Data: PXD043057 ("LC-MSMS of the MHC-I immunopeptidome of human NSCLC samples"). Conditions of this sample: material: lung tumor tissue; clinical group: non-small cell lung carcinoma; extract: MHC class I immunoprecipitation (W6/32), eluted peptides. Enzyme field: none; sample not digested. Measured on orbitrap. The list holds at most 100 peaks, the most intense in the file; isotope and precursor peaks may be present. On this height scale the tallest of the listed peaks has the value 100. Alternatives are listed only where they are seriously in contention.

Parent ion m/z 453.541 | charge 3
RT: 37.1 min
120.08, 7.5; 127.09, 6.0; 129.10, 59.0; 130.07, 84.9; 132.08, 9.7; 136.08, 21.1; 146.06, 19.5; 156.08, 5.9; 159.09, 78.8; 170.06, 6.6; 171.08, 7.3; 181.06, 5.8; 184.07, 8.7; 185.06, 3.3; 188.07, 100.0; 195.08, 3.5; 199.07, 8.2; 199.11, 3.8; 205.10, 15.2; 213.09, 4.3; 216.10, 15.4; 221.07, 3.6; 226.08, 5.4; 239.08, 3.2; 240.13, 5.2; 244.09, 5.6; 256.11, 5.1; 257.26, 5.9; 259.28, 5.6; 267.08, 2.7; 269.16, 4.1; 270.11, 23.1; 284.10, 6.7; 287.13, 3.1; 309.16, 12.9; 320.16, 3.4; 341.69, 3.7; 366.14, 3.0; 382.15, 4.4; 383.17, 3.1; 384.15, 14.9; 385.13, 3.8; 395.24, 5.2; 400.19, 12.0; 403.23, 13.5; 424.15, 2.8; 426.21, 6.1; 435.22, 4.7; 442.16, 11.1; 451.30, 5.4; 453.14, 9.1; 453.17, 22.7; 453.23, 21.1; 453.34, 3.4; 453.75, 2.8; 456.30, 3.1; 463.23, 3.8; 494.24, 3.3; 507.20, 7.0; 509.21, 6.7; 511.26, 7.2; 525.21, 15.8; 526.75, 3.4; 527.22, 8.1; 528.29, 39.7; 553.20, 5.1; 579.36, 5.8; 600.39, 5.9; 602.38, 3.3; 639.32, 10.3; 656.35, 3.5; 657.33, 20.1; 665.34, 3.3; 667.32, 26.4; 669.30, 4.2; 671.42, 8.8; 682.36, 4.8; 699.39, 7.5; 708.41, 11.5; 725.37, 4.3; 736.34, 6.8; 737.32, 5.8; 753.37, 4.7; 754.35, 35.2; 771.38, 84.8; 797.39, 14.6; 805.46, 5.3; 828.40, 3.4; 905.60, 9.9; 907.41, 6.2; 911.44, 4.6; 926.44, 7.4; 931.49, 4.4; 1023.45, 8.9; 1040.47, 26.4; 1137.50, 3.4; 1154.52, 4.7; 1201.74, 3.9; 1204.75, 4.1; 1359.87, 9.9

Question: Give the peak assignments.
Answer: 205.10 y1, 244.09 b2, 528.29 b4, 656.35 b5, 771.38 b6, 463.23 b8++, 1040.47 b9, 1154.52 b10, 226.08 b2-H2O, 511.26 b4-NH3, 639.32 b5-NH3, 320.16 b5-NH3++, 753.37 b6-H2O, 754.35 b6-NH3, 426.21 b7-NH3++, 1023.45 b9-NH3, 1137.50 b10-NH3, 216.10 a2, 270.11 DPG internal, 384.15 PGDN internal, 400.19 RQD internal, 159.09 Imm-W

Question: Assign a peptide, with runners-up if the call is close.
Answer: NEKRQDPGDNW
Probability: 0.95
Alternatives: NERKQDPGDNW, probability 0.05

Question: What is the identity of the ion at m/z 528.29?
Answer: m/z 528.29 is labelled b4, which refers to the first 4 residues (NEKR), charge 1+.

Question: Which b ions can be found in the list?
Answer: b2, b4, b5, b6, b8, b9 and b10.

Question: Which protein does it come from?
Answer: Protein CDV3 homolog (CDV3, Q9UKY7), residues 114 to 124.